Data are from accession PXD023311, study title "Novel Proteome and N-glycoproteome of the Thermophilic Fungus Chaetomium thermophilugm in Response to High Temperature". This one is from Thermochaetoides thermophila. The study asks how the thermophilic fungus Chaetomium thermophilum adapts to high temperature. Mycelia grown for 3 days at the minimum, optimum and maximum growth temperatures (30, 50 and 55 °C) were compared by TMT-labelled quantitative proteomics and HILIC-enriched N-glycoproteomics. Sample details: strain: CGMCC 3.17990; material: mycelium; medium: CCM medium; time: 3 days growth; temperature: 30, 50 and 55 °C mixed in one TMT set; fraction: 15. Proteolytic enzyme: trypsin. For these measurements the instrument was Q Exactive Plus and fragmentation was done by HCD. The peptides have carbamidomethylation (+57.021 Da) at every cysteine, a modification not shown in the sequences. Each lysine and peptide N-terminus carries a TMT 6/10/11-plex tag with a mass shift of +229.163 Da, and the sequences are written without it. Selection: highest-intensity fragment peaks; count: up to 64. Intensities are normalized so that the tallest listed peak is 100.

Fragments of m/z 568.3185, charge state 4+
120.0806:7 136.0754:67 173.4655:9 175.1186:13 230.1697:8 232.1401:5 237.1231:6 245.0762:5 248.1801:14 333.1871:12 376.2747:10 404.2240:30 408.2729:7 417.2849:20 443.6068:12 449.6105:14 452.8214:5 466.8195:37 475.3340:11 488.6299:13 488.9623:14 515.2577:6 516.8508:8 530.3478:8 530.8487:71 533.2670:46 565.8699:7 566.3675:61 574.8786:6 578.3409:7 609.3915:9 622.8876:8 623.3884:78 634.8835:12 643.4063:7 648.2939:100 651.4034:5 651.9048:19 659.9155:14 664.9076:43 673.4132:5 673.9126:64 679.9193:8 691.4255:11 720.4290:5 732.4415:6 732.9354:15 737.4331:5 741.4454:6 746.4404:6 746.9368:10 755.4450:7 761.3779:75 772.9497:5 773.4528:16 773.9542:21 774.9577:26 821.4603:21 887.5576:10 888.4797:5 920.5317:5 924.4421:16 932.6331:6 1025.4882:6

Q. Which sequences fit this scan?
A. KVFVQANTYLDEATGR
Posterior probability: 99%
Alternative assignments: none found

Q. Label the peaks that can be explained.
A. imm(F) (120.08); imm(Y) (136.08); y(1) (175.12); tag ion (230.17); y(2) (232.14); int(DE) (245.08); y(3) (333.19); y(4) (404.22); b(3)^2 (417.28); b(4)^2 (466.82); y(5)-18 (515.26); b(5)^2 (530.85); y(5) (533.27); b(6)^2 (566.37); b(7)^2 (623.39); y(6) (648.29); b(8)-18^2 (664.91); b(8)^2 (673.91); b(9)-18^2 (746.44); b(9)-17^2 (746.94); b(9)^2 (755.45); y(7) (761.38); y(8) (924.44); b(4) (932.63); y(9) (1025.49)

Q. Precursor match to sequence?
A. The m/z should be 568.3191 in theory, so the error is -1.0 ppm.

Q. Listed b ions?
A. b3, b4, b5, b6, b7, b8 and b9.